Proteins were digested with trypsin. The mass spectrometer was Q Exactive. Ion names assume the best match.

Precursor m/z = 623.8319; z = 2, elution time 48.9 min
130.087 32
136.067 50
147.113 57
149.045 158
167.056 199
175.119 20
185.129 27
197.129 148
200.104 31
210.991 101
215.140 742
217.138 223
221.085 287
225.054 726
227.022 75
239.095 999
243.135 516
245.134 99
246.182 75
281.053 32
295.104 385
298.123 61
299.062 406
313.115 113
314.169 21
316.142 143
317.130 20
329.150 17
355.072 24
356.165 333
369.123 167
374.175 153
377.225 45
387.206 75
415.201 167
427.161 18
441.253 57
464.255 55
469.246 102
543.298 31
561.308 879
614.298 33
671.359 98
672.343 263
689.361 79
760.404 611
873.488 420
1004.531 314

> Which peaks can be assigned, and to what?
147.113 y1
246.182 y2
377.225 y3
464.255 y4
561.308 y5
689.361 y6
760.404 y7
873.488 y8
1004.531 y9
243.135 b2
374.175 b3
130.087 y1-NH3
543.298 y5-H2O
671.359 y6-H2O
672.343 y6-NH3
356.165 b3-H2O
469.246 b4-H2O
215.140 a2
185.129 LA internal
200.104 AQ internal
217.138 LM-CO internal
245.134 LM internal
415.201 PSMV internal

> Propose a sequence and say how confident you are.
ELMLAQPSMVK
Assignment confidence: 0.99